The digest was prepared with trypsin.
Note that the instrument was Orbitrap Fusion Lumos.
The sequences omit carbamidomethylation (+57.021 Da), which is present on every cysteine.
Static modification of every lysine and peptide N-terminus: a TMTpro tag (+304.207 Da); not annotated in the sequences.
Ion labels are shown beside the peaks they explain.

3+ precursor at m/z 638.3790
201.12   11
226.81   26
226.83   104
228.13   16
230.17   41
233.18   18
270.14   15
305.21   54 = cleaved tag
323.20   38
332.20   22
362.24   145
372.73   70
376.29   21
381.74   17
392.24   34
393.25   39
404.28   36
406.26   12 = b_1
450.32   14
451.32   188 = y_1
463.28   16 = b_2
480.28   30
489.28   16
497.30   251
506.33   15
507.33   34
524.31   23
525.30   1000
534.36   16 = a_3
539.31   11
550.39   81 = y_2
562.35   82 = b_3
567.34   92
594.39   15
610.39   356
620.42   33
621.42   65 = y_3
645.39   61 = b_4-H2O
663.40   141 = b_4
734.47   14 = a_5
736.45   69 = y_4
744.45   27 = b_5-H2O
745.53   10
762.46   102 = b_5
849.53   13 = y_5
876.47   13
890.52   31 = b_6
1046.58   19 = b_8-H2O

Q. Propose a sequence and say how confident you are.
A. TGVTVQSSLDAVK
Confidence in the match: near certain
Other contenders: none found

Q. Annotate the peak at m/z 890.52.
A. The signal at m/z 890.52 corresponds to b_6, namely the first 6 residues (TGVTVQ), charge 1+.